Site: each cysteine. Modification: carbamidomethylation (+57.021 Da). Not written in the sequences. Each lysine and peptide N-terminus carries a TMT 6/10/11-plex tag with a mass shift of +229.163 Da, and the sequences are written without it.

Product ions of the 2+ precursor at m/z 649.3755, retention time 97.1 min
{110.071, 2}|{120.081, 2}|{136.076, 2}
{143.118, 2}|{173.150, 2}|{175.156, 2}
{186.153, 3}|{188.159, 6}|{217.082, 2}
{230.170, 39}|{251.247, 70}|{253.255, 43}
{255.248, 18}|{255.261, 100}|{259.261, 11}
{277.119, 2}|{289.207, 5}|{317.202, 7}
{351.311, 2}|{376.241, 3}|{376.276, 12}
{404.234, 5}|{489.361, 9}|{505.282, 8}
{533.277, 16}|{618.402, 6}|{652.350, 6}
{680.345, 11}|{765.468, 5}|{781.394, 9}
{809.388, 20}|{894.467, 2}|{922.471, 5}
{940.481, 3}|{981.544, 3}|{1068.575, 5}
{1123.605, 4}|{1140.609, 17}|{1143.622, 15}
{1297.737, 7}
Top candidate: SSEFELK, very strong, 99%
PTMs: only the fixed ones
Formula: C53[13C]8H98N10[15N]2O18
Observed mass: 1296.736 Da
Stretches of unproven order: none
Annotation:
230.170,intact tag
809.388,b5
533.277,b3
376.276,y1
680.345,b4
781.394,a5
489.361,y2
505.282,a3
317.202,b1
1297.737,prec
652.350,a4
618.402,y3
765.468,y4
922.471,b6
289.207,a1
404.234,b2
981.544,y6
376.241,a2
120.081,imm F

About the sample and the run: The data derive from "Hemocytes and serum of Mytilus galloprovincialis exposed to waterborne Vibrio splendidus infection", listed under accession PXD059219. Sample: Mytilus galloprovincialis. The sample: run type: fraction series; material: hemocytes; tmt mix: 5 control and 5 Vibrio splendidus infected pools; fraction: high pH fraction 4. Proteolytic enzyme: trypsin. Which instrument? LTQ Orbitrap Elite.